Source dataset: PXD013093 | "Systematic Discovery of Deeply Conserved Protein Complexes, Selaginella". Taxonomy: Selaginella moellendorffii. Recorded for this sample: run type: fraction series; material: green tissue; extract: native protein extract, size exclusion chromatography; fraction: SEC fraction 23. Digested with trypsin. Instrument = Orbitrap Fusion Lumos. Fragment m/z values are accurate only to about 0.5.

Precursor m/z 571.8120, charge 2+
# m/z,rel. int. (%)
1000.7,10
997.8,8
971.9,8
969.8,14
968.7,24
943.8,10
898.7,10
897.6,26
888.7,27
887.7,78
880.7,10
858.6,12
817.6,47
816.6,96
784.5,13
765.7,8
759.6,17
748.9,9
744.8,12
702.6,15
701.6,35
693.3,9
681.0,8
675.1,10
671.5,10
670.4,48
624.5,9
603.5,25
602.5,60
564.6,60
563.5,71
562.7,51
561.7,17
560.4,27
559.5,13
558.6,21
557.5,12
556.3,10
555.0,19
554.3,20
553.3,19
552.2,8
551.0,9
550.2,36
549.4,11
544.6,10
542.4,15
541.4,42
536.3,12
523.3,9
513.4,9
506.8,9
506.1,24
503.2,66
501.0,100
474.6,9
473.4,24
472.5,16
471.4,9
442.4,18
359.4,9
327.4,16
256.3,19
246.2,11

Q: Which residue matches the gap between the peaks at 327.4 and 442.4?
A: The residue matching the gap of 115.0 is aspartate (D), residue mass 115.0.

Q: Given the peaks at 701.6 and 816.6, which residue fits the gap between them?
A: Observed difference: 115.0. Matching residue: aspartate (D). Residue mass: 115.0.

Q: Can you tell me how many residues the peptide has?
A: The peptide is 11 residues long.

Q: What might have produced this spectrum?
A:
  AALADVENLAR | 0.99

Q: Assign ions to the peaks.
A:
246.2  y2
256.3  b3
327.4  b4
359.4  y3
442.4  b5
473.4  y4
501.0  y9 2+
523.3  b6-H2O
541.4  b6
542.4  b6 isotope
562.7  prec-H2O 2+
602.5  y5
603.5  y5 isotope
670.4  b7
671.5  b7 isotope
701.6  y6
702.6  y6 isotope
784.5  b8
816.6  y7
817.6  y7 isotope
887.7  y8
888.7  y8 isotope
897.6  b9
898.7  b9 isotope
968.7  b10
969.8  b10 isotope
1000.7  y9